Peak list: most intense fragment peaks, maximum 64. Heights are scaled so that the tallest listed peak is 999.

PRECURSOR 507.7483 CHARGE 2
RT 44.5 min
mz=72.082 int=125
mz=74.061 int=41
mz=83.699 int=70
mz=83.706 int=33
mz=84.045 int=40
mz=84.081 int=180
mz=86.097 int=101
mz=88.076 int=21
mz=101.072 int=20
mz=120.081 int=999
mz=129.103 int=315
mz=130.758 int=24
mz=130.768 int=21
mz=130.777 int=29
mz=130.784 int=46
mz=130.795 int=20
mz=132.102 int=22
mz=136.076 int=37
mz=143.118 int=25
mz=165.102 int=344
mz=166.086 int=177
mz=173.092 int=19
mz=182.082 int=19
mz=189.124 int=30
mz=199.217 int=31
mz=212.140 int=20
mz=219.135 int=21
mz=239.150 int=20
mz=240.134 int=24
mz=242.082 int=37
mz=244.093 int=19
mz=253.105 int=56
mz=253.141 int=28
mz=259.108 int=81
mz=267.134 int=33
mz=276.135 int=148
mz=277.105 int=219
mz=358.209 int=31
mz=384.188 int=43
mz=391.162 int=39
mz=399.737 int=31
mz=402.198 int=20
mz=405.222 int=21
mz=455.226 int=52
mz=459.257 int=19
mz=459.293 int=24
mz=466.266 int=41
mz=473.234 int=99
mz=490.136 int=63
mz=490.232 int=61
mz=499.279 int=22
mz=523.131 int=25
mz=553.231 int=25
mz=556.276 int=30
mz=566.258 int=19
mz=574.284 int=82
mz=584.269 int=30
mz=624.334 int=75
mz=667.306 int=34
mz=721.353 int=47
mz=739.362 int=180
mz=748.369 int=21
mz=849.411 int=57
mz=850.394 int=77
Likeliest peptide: FQDGTKATF
How sure: very strong, 99%
Mods: none
Chemical formula: C46H67N11O15
Mass error: +0.2 ppm
Matched intensity: 49%
Backbone bonds with an ion: 5 of 8
Protein's organism: Homo sapiens
Stretches of unproven order: F1-Q2, G4-T5, K6-A7
Labelled peaks: 74.061 immonium T, 84.045 immonium Q-NH3, 84.081 immonium K-NH3, 101.072 immonium Q, 120.081 immonium F, 166.086 y1, 173.092 internal AT, 244.093 internal QD, 259.108 b2-NH3, 267.134 y2, 276.135 b2, 358.209 internal GTKA, 391.162 b3, 402.198 internal DGTK, 466.266 y4, 624.334 y6, 721.353 y7-H2O, 739.362 y7, 748.369 b7, 849.411 b8, 850.394 y8-NH3

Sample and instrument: The sample was sourced from Homo sapiens. Experimental condition: material: leukemic blasts; clinical group: acute myeloid leukemia; extract: MHC class I peptides. Take into account that no protease digestion was applied to these peptides. Instrument for these spectra: Q Exactive HF.